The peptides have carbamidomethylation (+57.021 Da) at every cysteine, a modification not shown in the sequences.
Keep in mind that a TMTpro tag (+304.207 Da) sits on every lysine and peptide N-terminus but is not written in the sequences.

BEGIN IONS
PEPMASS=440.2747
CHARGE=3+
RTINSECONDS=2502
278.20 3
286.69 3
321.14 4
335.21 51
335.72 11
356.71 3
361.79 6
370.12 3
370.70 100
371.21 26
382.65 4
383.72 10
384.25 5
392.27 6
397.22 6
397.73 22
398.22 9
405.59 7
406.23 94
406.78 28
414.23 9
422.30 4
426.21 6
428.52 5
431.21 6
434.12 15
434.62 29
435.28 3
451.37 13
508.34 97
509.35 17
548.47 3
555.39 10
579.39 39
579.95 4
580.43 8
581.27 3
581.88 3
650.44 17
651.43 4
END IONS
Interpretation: HLNAAGK
Posterior probability: 99%
Next best: n/a
Mass error: +0.6 ppm
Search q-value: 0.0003
Organism: Streptomyces formicae
Order not shown by the fragments: H1-L2
Explained peaks:
- 335.21: b3++
- 370.70: b4++
- 397.73: b5-NH3++ or b5-H2O++
- 406.23: b5++
- 414.23: a1
- 451.37: y1
- 508.34: y2
- 509.35: y2 iso1
- 555.39: b2
- 579.39: y3
- 650.44: y4

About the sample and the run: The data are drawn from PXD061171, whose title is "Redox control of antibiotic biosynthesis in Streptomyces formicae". The sample was taken from Streptomyces formicae. Sample details: material: whole-cell biomass; medium: SFM agar; time: 5 days growth. Digestion of the proteins employed trypsin. MS/MS on Orbitrap Eclipse, fragmentation by CID. MS2 resolution: low (0.5 m/z tolerance).